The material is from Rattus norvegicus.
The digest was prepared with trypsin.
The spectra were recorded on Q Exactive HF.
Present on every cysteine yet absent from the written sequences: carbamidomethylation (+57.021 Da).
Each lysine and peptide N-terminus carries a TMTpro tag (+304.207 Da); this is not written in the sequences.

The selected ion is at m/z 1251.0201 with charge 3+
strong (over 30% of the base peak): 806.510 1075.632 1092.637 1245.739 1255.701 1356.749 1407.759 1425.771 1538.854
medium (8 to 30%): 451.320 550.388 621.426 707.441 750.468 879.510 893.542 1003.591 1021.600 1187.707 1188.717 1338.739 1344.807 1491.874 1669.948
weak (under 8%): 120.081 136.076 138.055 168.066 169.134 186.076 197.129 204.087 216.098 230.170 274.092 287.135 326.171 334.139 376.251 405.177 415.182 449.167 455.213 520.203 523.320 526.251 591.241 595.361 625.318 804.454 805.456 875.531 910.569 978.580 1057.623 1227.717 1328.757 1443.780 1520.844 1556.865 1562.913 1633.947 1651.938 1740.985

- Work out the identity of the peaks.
  y1 (451.320), y2 (550.388), y3 (621.426), y4 (750.468), y5 (879.510), y6 (978.580), y7 (1075.632), y8 (1188.717), y9 (1245.739), y10 (1344.807), y11 (1491.874), y12 (1562.913), y13 (1633.947), b1 (376.251), b2 (523.320), b4 (707.441), b5 (806.510), b6 (893.542), b7 (1021.600), b8 (1092.637), b9 (1255.701), b10 (1356.749), b11 (1443.780), b12 (1556.865), b13 (1669.948), b14 (1740.985), y7-H2O (1057.623), y9-H2O (1227.717), b6-H2O (875.531), b7-H2O (1003.591), b10-H2O (1338.739), b11-H2O (1425.771), b12-H2O (1538.854), b13-H2O (1651.938), a10 (1328.757), internal-PV-CO (169.134), internal-PV (197.129), internal-SQ (216.098), internal-SQA (287.135), internal-PVE (326.171), internal-DFA (334.139), internal-DFAA (405.177), internal-IADD (415.182), internal-ADDF (449.167), internal-PVEE (455.213), internal-PVEEA (526.251), internal-PVEEAV (625.318), immonium F (120.081), immonium Y (136.076)

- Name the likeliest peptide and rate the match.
  AFALVSQAYTSIIADDFAAFVGLPVEEAVK
Reliability: 99%

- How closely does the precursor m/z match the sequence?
  The m/z should be 1251.0212 in theory, so the error is -0.9 ppm.

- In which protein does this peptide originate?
  COP9 signalosome complex subunit 8 (Cops8, Q6P4Z9), residues 117 to 146 (not unique: other genes encoding it, 1).